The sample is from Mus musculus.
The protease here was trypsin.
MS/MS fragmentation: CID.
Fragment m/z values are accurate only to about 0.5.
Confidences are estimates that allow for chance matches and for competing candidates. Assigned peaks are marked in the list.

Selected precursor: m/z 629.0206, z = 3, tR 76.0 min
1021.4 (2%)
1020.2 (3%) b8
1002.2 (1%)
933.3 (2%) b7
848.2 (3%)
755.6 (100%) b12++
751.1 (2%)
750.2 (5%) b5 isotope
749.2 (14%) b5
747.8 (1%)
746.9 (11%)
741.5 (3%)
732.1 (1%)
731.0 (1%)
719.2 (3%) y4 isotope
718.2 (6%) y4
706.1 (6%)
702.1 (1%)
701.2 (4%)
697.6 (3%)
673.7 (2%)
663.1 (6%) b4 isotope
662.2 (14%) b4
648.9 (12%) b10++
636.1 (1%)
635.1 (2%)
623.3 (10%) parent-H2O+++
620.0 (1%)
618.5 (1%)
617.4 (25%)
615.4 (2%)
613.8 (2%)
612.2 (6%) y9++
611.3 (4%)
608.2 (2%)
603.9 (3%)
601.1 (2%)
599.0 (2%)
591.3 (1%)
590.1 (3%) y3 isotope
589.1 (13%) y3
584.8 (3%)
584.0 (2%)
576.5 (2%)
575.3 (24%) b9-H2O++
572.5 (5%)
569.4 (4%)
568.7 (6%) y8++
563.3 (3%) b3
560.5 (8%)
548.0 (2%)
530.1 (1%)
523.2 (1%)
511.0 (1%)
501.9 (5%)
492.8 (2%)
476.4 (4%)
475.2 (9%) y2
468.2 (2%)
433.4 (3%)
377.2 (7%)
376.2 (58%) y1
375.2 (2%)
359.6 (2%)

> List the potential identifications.
(+229.16)-FSVVSPSSFENVK(+229.16)
P(correct): 0.99

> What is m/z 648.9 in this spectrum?
Assignment for m/z 648.9: b10++, i.e. the first 10 residues (FSVVSPSSFE), charge 2+.